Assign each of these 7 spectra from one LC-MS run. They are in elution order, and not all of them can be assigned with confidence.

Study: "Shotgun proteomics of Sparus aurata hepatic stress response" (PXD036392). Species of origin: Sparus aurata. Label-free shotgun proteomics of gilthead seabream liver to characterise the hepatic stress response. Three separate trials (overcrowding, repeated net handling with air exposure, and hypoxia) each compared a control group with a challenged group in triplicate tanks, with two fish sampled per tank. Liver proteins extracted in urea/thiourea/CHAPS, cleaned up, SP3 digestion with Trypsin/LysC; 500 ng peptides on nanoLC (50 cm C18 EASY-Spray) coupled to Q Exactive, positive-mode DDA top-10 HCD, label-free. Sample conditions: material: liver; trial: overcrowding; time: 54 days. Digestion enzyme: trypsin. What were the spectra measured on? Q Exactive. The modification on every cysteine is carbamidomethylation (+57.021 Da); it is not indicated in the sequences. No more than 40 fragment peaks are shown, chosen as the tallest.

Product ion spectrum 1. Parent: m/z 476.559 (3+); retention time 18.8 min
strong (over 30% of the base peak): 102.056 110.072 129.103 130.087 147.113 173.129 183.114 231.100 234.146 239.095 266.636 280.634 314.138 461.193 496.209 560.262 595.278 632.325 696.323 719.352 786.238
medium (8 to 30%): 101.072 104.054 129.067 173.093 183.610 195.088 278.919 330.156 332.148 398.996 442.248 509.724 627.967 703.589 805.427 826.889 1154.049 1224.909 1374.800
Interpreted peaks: 101.072 (Imm-Q), 102.056 (Imm-E), 129.103 (y1-H2O), 130.087 (y1-NH3), 147.113 (y1), 173.093 (b3 2+), 280.634 (b5 2+), 560.262 (b5)
Shortlist: {"KSESQSSSSNTGTK": "60%"}

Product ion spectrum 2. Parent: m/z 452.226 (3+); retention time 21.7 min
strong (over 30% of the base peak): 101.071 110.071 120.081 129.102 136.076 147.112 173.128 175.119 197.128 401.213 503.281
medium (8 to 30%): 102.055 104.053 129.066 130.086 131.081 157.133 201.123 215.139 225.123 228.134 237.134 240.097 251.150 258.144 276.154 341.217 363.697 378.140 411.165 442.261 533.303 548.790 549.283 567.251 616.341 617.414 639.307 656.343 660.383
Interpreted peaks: 101.071 (a1), 102.055 (Imm-E), 110.071 (Imm-H), 129.102 (y1-H2O), 130.086 (y1-NH3), 147.112 (y1), 228.134 (int. LGG), 240.097 (b2-H2O), 258.144 (y2-H2O), 276.154 (y2), 341.217 (int. LGGI), 378.140 (b3-NH3), 503.281 (y5), 549.283 (y10 2+)
Shortlist: {"QEHEQSLGGIEK": "90%"}

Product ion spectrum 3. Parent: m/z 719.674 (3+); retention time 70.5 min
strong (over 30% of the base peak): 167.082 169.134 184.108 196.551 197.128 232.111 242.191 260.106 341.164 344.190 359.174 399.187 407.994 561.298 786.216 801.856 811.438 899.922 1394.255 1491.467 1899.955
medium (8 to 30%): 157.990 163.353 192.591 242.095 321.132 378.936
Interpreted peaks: 169.134 (int. VP-CO), 197.128 (int. VP), 232.111 (a2), 242.095 (b2-H2O), 260.106 (b2), 341.164 (b3-H2O), 344.190 (y3-NH3), 359.174 (b3), 399.187 (int. PVSD), 561.298 (y5), 801.856 (y14 2+), 811.438 (y7), 899.922 (y16 2+)
Shortlist: {"QMVPVSDQDMNTHLAEVSR": "90%"}

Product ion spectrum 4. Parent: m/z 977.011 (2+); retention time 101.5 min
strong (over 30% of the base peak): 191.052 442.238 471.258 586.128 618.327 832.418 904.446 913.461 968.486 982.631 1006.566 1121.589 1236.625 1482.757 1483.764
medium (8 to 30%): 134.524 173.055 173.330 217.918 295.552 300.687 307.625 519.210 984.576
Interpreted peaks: 471.258 (b4), 618.327 (b5), 832.418 (b7), 904.446 (y16-NH3 2+), 968.486 (precursor-NH3 2+), 1006.566 (y9), 1121.589 (y10), 1236.625 (y11), 1482.757 (y13), 1483.764 (y13 isotope)
Shortlist: {"KLNDFVDDAAFIRDVSK": "90%"}

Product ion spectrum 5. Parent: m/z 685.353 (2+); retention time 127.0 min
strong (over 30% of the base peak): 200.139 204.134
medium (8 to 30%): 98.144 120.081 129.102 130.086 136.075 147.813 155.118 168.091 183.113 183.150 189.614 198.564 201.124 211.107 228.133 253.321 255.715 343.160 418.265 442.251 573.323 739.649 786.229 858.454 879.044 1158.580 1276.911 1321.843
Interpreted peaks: 120.081 (Imm-F), 129.102 (y1-H2O), 130.086 (y1-NH3), 183.113 (int. VT-H2O), 200.139 (a2), 201.124 (int. VT), 204.134 (y2), 211.107 (b2-NH3), 228.133 (b2), 343.160 (b3), 418.265 (y4)
Shortlist: {"NLDFDTFVTIGK": "90%"}

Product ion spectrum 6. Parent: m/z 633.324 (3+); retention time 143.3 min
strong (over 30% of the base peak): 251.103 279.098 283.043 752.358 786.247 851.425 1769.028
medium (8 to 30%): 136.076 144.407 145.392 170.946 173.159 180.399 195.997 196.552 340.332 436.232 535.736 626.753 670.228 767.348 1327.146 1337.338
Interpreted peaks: 136.076 (Imm-Y), 251.103 (a2), 279.098 (b2), 752.358 (y7), 851.425 (y8)
Shortlist: {"DYLEVTNVIVSNFGEAK": "60%"}

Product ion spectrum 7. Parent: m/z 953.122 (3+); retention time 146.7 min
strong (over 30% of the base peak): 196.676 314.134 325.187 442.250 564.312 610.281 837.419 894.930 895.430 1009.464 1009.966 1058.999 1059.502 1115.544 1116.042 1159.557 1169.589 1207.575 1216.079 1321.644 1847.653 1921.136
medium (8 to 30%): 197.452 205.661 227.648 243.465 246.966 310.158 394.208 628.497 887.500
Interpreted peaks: 314.134 (b3), 325.187 (int. PLN), 564.312 (y4), 610.281 (b6-H2O), 837.419 (y13 2+), 894.930 (y14 2+), 895.430 (y14 2+ isotope), 1009.464 (y16 2+), 1009.966 (y16 2+ isotope), 1058.999 (y17 2+), 1059.502 (y17 2+ isotope), 1115.544 (y18 2+), 1116.042 (y18 2+ isotope), 1169.589 (y9), 1207.575 (y20-NH3 2+), 1216.079 (y20 2+)
Shortlist: {"(+42.01)-SSPLNSLVNDDGRYQESFELFLER": "90%"}